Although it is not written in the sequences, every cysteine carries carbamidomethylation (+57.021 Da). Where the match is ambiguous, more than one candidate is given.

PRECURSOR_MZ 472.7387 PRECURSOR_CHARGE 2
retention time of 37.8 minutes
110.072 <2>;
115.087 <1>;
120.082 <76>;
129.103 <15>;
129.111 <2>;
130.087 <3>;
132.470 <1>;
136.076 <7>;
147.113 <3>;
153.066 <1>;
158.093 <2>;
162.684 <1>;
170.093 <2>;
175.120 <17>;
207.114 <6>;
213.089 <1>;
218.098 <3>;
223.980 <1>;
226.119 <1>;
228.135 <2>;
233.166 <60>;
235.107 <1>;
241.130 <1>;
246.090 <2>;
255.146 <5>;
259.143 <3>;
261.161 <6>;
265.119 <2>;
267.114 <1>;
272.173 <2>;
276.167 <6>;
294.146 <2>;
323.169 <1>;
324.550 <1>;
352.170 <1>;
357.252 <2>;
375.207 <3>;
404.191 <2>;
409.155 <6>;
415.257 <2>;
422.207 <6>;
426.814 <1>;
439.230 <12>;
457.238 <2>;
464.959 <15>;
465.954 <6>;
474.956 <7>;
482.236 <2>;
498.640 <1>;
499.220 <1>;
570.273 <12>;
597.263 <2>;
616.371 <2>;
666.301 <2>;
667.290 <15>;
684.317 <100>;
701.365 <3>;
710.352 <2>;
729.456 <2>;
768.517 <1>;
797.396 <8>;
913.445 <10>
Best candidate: FINMYTR
P(correct): 99%
Elemental formula: C43H65N11O11S | Monoisotopic mass: 943.4586 Da | Error: +4.5 ppm | Protein's organism: Homo sapiens
Fragment annotation:
* 120.082 = immonium F
* 136.076 = immonium Y
* 158.093 = y1-NH3
* 175.120 = y1
* 218.098 = int(NM-CO)
* 228.135 = int(IN)
* 233.166 = a2
* 246.090 = int(NM)
* 259.143 = y2-NH3
* 261.161 = b2
* 265.119 = int(YT)
* 276.167 = y2
* 375.207 = b3
* 409.155 = int(NMY)
* 422.207 = y3-NH3
* 439.230 = y3
* 570.273 = y4
* 666.301 = y5-H2O
* 667.290 = y5-NH3
* 684.317 = y5
* 797.396 = y6

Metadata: This sample is of Homo sapiens origin. Fragmentation method: HCD.